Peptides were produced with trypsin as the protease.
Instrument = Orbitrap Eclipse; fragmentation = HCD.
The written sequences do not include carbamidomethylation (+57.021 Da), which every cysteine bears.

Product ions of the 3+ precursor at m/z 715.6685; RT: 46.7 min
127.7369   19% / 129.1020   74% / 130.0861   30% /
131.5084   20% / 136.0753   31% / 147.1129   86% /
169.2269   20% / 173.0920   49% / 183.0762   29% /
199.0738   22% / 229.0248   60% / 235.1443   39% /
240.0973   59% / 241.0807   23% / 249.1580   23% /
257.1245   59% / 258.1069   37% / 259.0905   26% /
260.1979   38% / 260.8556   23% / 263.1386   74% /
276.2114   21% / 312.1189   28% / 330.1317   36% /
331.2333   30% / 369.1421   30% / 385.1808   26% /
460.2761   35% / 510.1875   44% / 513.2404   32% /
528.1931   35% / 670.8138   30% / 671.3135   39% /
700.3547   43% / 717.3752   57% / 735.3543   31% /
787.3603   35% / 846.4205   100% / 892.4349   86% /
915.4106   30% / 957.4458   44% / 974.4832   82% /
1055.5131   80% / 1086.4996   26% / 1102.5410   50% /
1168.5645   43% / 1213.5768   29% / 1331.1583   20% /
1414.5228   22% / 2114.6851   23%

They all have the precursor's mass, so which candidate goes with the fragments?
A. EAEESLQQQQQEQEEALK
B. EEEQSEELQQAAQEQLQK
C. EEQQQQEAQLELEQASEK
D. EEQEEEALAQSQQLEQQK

Final answer: A, EAEESLQQQQQEQEEALK.

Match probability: 0.99
Peak assignments: 147.1129 = y_1 | 260.1979 = y_2 | 331.2333 = y_3 | 460.2761 = y_4 | 717.3752 = y_6 | 846.4205 = y_7 | 974.4832 = y_8 | 1102.5410 = y_9 | 330.1317 = b_3 | 787.3603 = b_7 | 915.4106 = b_8 | 129.1020 = y_1-H2O | 130.0861 = y_1-NH3 | 700.3547 = y_6-NH3 | 957.4458 = y_8-NH3 | 1213.5768 = y_10-NH3 | 671.3135 = y_11-NH3++ | 735.3543 = y_12-NH3++ | 183.0762 = b_2-H2O | 312.1189 = b_3-H2O | 528.1931 = b_5-H2O | 173.0920 = a_2 | 240.0973 = internal QE-H2O | 257.1245 = internal QQ | 258.1069 = internal QE | 513.2404 = internal QQQQ